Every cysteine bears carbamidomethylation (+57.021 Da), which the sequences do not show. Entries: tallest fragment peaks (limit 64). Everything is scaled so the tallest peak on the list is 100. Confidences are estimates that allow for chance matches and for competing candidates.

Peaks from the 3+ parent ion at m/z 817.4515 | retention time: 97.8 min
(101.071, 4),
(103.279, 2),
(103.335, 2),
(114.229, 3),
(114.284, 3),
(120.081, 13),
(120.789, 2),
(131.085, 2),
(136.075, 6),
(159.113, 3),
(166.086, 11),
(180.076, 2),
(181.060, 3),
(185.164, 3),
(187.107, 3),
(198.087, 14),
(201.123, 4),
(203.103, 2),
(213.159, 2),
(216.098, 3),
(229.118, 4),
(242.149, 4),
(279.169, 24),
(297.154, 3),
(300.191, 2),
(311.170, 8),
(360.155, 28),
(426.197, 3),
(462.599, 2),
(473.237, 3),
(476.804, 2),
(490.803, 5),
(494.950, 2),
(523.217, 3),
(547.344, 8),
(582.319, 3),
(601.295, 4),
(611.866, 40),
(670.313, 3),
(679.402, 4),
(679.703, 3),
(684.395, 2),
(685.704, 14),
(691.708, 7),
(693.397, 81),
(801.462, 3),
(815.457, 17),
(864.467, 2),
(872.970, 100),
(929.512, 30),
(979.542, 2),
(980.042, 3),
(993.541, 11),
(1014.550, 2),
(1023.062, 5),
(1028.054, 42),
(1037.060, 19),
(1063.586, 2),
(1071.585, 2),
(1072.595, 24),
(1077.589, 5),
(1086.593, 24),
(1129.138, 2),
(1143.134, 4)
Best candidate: RVRVPTTGIIEYPFDLQSVIF - 99%
Modifications: none; Molecular formula: C115H180N28O31; Share of listed intensity explained: 81%; Bond coverage: 11 of 20; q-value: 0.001; Protein's organism: Homo sapiens; Order not shown by the fragments: R1-I9, P13-F14
Peak identities: b15²⁺ (872.970), b12²⁺ (693.397), b18-H2O²⁺ (1028.054), b11²⁺ (611.866), b16²⁺ (929.512), internal PFD (360.155), b19²⁺ (1086.593), y2 (279.169), b18²⁺ (1037.060), b14²⁺ (815.457), internal QS-H2O (198.087), b2-NH3²⁺ (120.081), y1 (166.086), b17²⁺ (993.541), b10²⁺ (547.344), immonium Y (136.075), b9²⁺ (490.803), b19-H2O²⁺ (1077.589), internal DL-CO (201.123), b20²⁺ (1143.134), internal PFDLQ (601.295), immonium Q (101.071), internal LQ (242.149), internal DL (229.118), internal PFDL (473.237), internal YPFD (523.217), internal VI-CO (185.164), internal QS (216.098), internal SV (187.107), internal SV-CO (159.113), internal VI (213.159), internal TT (203.103), internal SVI (300.191), b12-H2O²⁺ (684.395)

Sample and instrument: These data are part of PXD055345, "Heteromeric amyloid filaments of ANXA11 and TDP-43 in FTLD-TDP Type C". Organism(s): Homo sapiens. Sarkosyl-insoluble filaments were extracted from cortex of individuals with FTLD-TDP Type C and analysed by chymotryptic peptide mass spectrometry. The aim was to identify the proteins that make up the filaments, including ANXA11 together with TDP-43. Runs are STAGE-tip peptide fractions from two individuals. Peptides were produced with chymotrypsin as the protease. Spectra were acquired by HCD fragmentation; the instrument was Q Exactive Plus.